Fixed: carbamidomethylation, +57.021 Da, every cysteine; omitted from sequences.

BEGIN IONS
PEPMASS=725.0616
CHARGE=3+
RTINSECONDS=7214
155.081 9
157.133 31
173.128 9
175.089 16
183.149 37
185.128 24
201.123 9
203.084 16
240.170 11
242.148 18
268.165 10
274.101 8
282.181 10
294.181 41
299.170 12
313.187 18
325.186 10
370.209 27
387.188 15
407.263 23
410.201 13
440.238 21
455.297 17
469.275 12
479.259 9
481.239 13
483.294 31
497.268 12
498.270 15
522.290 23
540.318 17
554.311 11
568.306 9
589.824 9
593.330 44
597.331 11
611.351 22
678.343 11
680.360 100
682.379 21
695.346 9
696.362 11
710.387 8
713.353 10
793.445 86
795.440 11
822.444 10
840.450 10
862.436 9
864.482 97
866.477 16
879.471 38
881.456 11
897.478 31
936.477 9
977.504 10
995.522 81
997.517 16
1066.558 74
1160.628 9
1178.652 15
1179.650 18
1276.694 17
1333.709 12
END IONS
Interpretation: ALQGLGAAGTGPIAMALSADLFK
Reliability: 0.99
Chemical formula: C97H161N25O29S
Monoisotopic mass: 2172.1613 Da
Mass error: +0.8 ppm
Matched intensity: 78%
Bonds covered: 19 of 22
Protein match: Efflux transporter (BATR1942_03125, A0ABM5LUR3)
Protein's organism: Bacillus atrophaeus
Precursor neutral mass: 2172.163 Da
Assigned peaks:
294.181 y2 +FK
407.263 y3 +L
522.290 y4 +D
593.330 y5 +A
680.360 y6 +S
793.445 y7 +L
864.482 y8 +A
995.522 y9 +M
498.270 y9(2+)
1066.558 y10 +A
1179.650 y11 +I
1276.694 y12 +P
1333.709 y13 +G
185.128 b2 +AL
313.187 b3 +Q
370.209 b4 +G
483.294 b5 +L
540.318 b6 +G
611.351 b7 +A
682.379 b8 +A
840.450 b10 +GT
897.478 b11 +G
1178.652 b14 +PIA
822.444 b10-H2O
879.471 b11-H2O
977.504 b12-NH3
1160.628 b14-H2O
157.133 a2
455.297 a5
155.081 internal GP
173.128 internal LS-CO
175.089 internal AM-CO
201.123 internal LS
203.084 internal AM
242.148 internal LQ
268.165 internal GPI
274.101 internal SAD
282.181 internal PIA
299.170 internal LQG
387.188 internal LSAD

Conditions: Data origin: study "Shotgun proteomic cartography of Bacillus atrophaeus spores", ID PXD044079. The biological source of the sample is Bacillus atrophaeus ATCC 9372. Sample conditions: strain: ATCC 9372; material: spores; extract: SDS-PAGE single band, trypsin digest. Protein digestion was performed with trypsin. Mass spectrometer used: Q Exactive HF.